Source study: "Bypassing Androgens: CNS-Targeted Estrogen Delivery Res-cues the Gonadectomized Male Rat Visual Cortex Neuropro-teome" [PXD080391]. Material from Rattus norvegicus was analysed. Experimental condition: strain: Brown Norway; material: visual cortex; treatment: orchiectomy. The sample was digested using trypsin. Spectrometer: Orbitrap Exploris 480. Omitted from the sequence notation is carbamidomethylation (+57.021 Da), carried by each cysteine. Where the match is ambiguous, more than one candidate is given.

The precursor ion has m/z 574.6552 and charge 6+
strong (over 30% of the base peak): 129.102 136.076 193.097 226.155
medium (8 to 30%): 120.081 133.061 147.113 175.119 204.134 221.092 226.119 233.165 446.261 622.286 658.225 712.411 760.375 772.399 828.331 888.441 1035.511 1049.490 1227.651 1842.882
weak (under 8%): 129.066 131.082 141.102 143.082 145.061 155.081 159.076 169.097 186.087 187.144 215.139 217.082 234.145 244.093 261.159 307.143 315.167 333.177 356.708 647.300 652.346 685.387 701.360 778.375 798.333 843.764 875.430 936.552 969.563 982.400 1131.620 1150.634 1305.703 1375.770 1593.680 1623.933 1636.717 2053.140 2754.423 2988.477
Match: SGPKPFSAPKPQTSPSPKPATKKEPALLELEGK - 0.90
Calculated monoisotopic mass: 3441.8872 Da; Error: +0.1 ppm; Explained intensity: 30%; Backbone bonds with an ion: 9 of 32; Taxon: Rattus norvegicus
Fragment ions: 129.102: y1-H2O | 120.081: imm. F | 147.113: y1 | 204.134: y2 | 446.261: y4 | 772.399: b8 | 969.563: y9 | 315.167: y3-H2O | 1623.933: y15 | 701.360: b7 | 333.177: y3 | 145.061: b2 | 1305.703: b13-H2O